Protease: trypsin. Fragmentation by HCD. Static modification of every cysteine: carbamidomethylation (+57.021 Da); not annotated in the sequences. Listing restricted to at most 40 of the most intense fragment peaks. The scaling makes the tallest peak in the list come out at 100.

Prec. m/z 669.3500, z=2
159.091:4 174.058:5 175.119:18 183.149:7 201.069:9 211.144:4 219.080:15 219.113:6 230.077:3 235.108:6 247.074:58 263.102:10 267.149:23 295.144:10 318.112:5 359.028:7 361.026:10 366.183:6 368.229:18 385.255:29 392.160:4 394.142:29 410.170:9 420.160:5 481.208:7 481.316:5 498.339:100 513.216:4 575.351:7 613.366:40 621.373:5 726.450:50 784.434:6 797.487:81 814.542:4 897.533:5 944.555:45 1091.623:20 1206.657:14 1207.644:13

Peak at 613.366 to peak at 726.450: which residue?
Observed difference: 113.084. Matching residue: leucine or isoleucine (L/I). Residue mass: 113.084.

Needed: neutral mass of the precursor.
From (m/z − 1.00728) × 2 we get 1336.685 Da.

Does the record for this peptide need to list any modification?
Nope.

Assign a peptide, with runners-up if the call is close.
MDFFALDLPIR, probability 0.99

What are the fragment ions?
* 498.34 = y4
* 797.49 = y7
* 247.07 = b2
* 726.45 = y6
* 944.56 = y8
* 613.37 = y5
* 394.14 = b3
* 385.26 = y3
* 267.15 = int(FF-CO)
* 1091.62 = y9
* 175.12 = y1
* 368.23 = y3-NH3
* 219.08 = a2
* 1206.66 = y10
* 295.14 = int(FF)
* 263.10 = int(DF)
* 410.17 = int(DFF)
* 183.15 = int(LP-CO)
* 481.21 = int(DFFA)
* 366.18 = int(FFA)
* 235.11 = int(DF-CO)
* 219.11 = int(FA)
* 481.32 = y4-NH3
* 211.14 = int(LP)

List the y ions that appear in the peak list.
y1, y3, y4, y5, y6, y7, y8, y9 and y10.